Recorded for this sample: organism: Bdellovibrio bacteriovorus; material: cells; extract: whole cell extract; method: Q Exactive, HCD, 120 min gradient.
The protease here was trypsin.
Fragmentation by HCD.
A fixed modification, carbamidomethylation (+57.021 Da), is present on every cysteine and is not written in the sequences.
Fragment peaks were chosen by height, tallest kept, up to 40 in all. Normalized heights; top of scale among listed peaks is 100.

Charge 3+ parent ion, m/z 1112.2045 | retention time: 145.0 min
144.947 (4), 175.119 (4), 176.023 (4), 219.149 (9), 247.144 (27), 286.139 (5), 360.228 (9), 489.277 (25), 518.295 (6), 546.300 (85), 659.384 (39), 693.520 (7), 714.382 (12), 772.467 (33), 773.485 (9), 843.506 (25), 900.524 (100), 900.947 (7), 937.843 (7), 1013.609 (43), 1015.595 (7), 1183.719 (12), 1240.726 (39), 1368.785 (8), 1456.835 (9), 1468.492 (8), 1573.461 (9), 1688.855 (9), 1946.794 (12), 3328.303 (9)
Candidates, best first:
  FLEGPAGNCDLICMGDESQGGLLGALLGSNLR (probable)
PTMs: only the fixed ones
Molecular formula: C140H228N40O48S3
Theoretical neutral mass: 3333.5792 Da
Share of listed intensity explained: 71%
Bonds covered: 11 of 31
From protein: Universal stress protein (Bd3193, Q6MIG5)
Observed mass: 3333.592 Da
Fragment assignments: y1 175.119; y4 489.277; y5 546.300; y6 659.384; y7 772.467; y8 843.506; y9 900.524; y10 1013.609; y12 1183.719; y13 1240.726; y14 1368.785